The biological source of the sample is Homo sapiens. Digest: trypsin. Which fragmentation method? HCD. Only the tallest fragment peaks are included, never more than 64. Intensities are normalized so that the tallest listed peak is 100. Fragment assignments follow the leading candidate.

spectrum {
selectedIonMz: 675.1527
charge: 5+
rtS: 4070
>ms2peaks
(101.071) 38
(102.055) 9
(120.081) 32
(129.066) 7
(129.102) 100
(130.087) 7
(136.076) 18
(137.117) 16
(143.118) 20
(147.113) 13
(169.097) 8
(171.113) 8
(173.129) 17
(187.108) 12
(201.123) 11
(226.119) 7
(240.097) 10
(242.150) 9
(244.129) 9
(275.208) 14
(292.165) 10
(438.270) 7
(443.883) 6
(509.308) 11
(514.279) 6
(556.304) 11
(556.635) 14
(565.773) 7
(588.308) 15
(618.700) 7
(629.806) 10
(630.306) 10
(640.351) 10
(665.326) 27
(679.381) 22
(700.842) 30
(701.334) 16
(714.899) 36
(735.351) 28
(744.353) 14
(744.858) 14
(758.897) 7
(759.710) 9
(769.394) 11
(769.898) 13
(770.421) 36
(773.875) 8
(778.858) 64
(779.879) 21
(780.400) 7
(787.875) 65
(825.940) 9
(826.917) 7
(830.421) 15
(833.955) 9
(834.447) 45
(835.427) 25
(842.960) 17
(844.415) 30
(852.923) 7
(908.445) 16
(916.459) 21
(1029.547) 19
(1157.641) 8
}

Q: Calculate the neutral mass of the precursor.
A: Neutral mass = 5 × (m/z − 1.00728) = 3370.727 Da.

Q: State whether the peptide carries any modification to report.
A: None to report.

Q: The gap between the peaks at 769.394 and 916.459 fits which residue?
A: The step is 147.065; phenylalanine (F) has residue mass 147.068 and matches it.

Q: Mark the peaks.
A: 147.113 y1; 275.208 y2; 438.270 y3; 509.308 y4; 640.351 y5; 769.394 y6; 916.459 y7; 1029.547 y8; 1157.641 y9; 679.381 y11²⁺; 714.899 y12²⁺; 842.960 y14²⁺; 244.129 b2; 565.773 b10²⁺; 629.806 b11²⁺; 665.326 b12²⁺; 443.883 b12³⁺; 700.842 b13²⁺; 744.353 b14²⁺; 787.875 b15²⁺; 844.415 b16²⁺; 908.445 b17²⁺; 701.334 b20³⁺; 129.102 y1-H2O; 130.087 y1-NH3; 770.421 y13-NH3²⁺; 833.955 y14-H2O²⁺; 834.447 y14-NH3²⁺; 226.119 b2-H2O; 735.351 b14-H2O²⁺; 778.858 b15-H2O²⁺; 173.129 internal SL-CO; 201.123 internal SL; 242.150 internal LQ; 292.165 internal YK; 101.071 Imm-Q; 102.055 Imm-E; 120.081 Imm-F; 136.076 Imm-Y; 630.306 b11²⁺ 13C; 744.858 b14²⁺ 13C

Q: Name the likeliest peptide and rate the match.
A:
- KDSETGENIRQAASSLQQASLKLFEMAYKK	99%

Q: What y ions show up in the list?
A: y1, y2, y3, y4, y5, y6, y7, y8, y9, y11, y12 and y14.